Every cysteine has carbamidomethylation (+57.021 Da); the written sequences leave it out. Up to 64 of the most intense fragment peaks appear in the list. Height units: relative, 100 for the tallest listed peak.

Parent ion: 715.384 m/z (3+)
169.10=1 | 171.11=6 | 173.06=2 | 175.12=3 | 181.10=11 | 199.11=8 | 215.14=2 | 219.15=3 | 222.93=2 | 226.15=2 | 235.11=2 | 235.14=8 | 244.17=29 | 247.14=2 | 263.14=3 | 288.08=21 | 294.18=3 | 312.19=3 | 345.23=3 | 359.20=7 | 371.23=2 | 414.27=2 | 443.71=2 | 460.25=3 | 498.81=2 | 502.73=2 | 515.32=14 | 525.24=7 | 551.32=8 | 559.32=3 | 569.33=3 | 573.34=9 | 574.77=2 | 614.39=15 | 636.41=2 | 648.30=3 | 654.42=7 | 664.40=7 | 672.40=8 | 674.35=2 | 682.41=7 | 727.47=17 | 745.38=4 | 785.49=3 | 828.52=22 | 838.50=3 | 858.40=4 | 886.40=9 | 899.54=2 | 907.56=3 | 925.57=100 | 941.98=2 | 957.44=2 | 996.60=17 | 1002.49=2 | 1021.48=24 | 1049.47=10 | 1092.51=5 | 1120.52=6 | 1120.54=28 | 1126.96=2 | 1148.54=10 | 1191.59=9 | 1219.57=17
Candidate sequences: {"DGDLKHGYYVAPTIVTGLPK": 0.99}
PTMs: none | Calculated monoisotopic mass: 2143.1314 Da | Bond coverage: 12 of 19 | Order not shown by the fragments: D1-G2, L4-Y8, G17-L18, P19-K20
Peak labels: 244.17 [y2] | 414.27 [y4] | 515.32 [y5] | 614.39 [y6] | 727.47 [y7] | 828.52 [y8] | 925.57 [y9] | 996.60 [y10] | 498.81 [y10(2+)] | 173.06 [b2] | 288.08 [b3] | 886.40 [b8] | 443.71 [b8(2+)] | 1049.47 [b9] | 525.24 [b9(2+)] | 1148.54 [b10] | 574.77 [b10(2+)] | 1219.57 [b11] | 226.15 [y2-H2O] | 907.56 [y9-H2O] | 648.30 [b6-H2O] | 941.98 [b18-H2O(2+)] | 1021.48 [a9] | 1120.54 [a10] | 1191.59 [a11] | 169.10 [internal-AP] | 171.11 [internal-VA] | 181.10 [internal-PT-H2O] | 199.11 [internal-PT] | 215.14 [internal-TI] | 235.14 [internal-YV-CO] | 263.14 [internal-YV] | 294.18 [internal-PTI-H2O] | 312.19 [internal-PTI] | 371.23 [internal-IVTG] | 569.33 [internal-PTIVTG]

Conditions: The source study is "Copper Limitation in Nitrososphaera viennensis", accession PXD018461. Material from Nitrososphaera viennensis EN76 was analysed. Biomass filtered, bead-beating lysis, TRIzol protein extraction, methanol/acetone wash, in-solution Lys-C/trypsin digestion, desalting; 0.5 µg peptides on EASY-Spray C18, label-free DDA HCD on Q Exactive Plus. Conditions of this sample: strain: EN76; material: cells; treatment: copper limitation (TETA chelator); time: 13 days; extract: TRIzol protein extract. Digestion of the proteins employed trypsin. What were the spectra measured on? Q Exactive Plus. Where isotope peaks gave a fragment's charge, it was converted to its singly charged m/z.